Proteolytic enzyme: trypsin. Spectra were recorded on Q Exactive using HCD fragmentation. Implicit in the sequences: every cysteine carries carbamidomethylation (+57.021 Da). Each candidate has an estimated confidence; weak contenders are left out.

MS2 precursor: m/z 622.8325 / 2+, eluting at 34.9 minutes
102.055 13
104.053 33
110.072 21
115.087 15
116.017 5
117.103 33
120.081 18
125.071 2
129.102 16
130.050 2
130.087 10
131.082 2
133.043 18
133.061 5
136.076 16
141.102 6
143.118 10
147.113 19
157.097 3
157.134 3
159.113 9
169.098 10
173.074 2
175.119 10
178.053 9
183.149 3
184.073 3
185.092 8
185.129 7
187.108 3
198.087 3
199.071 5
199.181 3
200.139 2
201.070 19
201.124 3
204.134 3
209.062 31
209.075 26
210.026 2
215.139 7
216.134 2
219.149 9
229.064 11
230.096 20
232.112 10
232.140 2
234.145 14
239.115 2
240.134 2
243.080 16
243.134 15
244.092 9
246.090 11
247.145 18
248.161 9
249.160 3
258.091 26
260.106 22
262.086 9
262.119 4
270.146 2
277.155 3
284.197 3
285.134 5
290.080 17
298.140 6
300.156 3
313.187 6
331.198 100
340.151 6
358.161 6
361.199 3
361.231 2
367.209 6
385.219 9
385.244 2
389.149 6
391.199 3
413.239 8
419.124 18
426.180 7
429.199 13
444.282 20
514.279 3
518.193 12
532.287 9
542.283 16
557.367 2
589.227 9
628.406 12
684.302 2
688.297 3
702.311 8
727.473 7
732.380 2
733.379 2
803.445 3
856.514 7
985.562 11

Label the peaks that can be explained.
147.113 [y(1)] | 234.145 [y(2)] | 331.198 [y(3)] | 444.282 [y(4)] | 557.367 [y(5)] | 628.406 [y(6)] | 727.473 [y(7)] | 856.514 [y(8)] | 985.562 [y(9)] | 260.106 [b(2)] | 389.149 [b(3)] | 518.193 [b(4)] | 688.297 [b(6)] | 129.102 [y(1)-H2O] | 130.087 [y(1)-NH3] | 216.134 [y(2)-H2O] | 313.187 [y(3)-H2O] | 232.112 [a(2)] | 284.197 [int. VAI] | 300.156 [int. EVA] | 340.151 [int. EEV-H2O] | 358.161 [int. EEV] | 413.239 [int. EVAI] | 419.124 [int. CEE] | 429.199 [int. EEVA] | 102.055 [imm. E] | 133.043 [imm. C(cam)]

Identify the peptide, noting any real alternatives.
VCEEVAIIPSK (almost certain)

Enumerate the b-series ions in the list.
b2, b3, b4 and b6.